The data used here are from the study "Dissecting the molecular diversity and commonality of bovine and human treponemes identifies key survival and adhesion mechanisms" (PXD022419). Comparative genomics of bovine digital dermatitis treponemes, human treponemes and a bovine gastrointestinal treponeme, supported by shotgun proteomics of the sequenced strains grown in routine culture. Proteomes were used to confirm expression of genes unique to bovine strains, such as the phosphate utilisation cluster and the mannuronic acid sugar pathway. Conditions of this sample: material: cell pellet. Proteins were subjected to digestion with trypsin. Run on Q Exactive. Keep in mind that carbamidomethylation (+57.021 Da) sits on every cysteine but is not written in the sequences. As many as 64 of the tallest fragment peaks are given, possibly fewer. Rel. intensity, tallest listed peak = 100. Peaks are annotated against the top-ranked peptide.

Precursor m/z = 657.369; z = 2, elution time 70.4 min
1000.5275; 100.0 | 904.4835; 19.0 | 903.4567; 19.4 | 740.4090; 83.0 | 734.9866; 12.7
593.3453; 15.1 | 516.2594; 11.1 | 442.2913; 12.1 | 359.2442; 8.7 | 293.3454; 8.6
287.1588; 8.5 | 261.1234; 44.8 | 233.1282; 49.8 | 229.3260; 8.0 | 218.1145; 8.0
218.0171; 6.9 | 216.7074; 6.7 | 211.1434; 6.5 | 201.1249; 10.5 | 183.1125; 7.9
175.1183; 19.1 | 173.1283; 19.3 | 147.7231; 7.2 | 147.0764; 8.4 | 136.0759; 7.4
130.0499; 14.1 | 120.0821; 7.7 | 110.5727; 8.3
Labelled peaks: 175.1183: y1 | 359.2442: y3 | 593.3453: y5 | 740.4090: y6 | 903.4567: y7 | 1000.5275: y8 | 201.1249: b2 | 183.1125: b2-H2O | 173.1283: a2 | 211.1434: int. LP | 233.1282: int. PY-CO | 261.1234: int. PY | 120.0821: F immonium | 136.0759: Y immonium
Candidate: LSLPYFAYIAR [almost certain, 99%]
Modified residues: none | Monoisotopic mass: 1312.7180 Da | Intensity explained: 74% | Cleavages seen: 7 of 10 | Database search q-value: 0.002 | Observed mass: 1312.723 Da | Order not shown by the fragments: L1-S2, A7-Y8, I9-A10